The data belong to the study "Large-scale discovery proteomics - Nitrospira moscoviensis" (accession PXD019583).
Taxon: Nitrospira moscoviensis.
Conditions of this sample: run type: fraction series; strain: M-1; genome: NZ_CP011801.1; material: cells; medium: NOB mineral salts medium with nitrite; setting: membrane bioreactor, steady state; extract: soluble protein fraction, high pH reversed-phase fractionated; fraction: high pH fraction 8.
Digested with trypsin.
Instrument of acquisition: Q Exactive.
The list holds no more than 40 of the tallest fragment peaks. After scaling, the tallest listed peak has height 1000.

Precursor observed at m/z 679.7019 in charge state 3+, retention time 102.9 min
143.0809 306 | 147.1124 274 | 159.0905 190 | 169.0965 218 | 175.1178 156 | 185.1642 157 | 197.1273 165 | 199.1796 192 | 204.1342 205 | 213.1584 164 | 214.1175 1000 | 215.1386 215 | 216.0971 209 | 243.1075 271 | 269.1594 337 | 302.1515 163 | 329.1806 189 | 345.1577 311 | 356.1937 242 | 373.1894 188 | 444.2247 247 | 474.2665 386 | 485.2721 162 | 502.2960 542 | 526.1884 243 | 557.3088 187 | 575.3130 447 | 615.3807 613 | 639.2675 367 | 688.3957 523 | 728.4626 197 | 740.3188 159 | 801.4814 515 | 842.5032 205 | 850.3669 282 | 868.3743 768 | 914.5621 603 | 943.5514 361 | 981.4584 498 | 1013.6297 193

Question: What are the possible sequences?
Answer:
1. ADSDHLTQILTNLIGNAIK, 99%

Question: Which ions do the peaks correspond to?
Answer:
147.11 → y1
243.11 → int GNA
329.18 → int LTN
356.19 → int IGNA
485.27 → y5-NH3
502.30 → y5
526.19 → b5
615.38 → y6
639.27 → b6
728.46 → y7
740.32 → b7
842.50 → y8
850.37 → b8-H2O
868.37 → b8
943.55 → y9
981.46 → b9
Looks chimeric with: AAAMVLIITGNVGK (2+, m/z 679.39): b2 143.08, y2 204.13, b3 214.12, b4 345.16, b5 444.22, y5 474.27, b6 557.31, y6 575.31, y7 688.40, y8 801.48, y9 914.56, y10 1013.63